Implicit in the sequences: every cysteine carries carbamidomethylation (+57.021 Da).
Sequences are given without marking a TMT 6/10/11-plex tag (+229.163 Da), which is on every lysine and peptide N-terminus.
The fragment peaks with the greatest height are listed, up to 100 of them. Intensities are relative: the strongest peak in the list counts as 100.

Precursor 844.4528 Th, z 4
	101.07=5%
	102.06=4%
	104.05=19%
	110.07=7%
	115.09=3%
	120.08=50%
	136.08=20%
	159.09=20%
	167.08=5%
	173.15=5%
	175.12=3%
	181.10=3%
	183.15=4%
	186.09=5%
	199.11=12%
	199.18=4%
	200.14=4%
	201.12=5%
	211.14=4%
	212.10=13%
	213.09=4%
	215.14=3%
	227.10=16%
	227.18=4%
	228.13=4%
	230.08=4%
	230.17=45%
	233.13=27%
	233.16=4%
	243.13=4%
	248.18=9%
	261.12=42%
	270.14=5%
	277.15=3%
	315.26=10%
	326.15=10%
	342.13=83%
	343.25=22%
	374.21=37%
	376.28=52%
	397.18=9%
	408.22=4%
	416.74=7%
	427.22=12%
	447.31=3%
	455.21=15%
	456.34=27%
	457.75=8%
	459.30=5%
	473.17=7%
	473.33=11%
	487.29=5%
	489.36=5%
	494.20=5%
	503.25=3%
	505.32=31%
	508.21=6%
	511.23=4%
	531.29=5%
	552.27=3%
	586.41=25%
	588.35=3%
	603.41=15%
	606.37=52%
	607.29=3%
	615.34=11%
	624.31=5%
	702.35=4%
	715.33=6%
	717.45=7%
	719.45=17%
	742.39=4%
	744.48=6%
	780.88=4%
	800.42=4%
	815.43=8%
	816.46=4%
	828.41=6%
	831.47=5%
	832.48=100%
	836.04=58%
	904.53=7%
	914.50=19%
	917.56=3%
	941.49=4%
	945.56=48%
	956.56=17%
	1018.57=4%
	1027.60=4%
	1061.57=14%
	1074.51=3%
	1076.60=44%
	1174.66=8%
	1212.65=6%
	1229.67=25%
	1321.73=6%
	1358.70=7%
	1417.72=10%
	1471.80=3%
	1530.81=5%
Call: ILFNDIMPEDLPYLIEPNNANLTEK
Estimated probability: 0.99
Mods: only the fixed ones
Mass error: -1.9 ppm
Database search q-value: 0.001
Order not fixed by the main ion series: P8-D10, P12-L14, P17-N18, A20-N21
Peak identities:
376.28,y1
505.32,y2
606.37,y3
719.45,y4
904.53,y6
1018.57,y7
1229.67,y9
615.34,y9++
1358.70,y10
1471.80,y11
343.25,b1
456.34,b2
603.41,b3
717.45,b4
832.48,b5
945.56,b6
1076.60,b7
1417.72,b10
1530.81,b11
816.46,y5-NH3
1212.65,y9-NH3
315.26,a1
917.56,a6
183.15,int LP-CO
186.09,int NA
199.11,int PE-CO
199.18,int LI-CO
200.14,int NL-CO
211.14,int LP
212.10,int PN
215.14,int LT
227.10,int PE
227.18,int LI
228.13,int NL
230.08,int ND
233.13,int PY-CO
243.13,int IE
261.12,int PY
277.15,int YL
326.15,int PNN
342.13,int PED
374.21,int LPY
397.18,int PNNA
455.21,int PEDL
473.17,int MPED
487.29,int LPYL
511.23,int PNNAN
552.27,int PEDLP
624.31,int PNNANL
715.33,int PEDLPY
102.06,imm(E)
104.05,imm(M)
120.08,imm(F)
136.08,imm(Y)
230.17,cleaved tag

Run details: For digestion, trypsin was used. Fragment spectra were generated by HCD and measured on Q Exactive.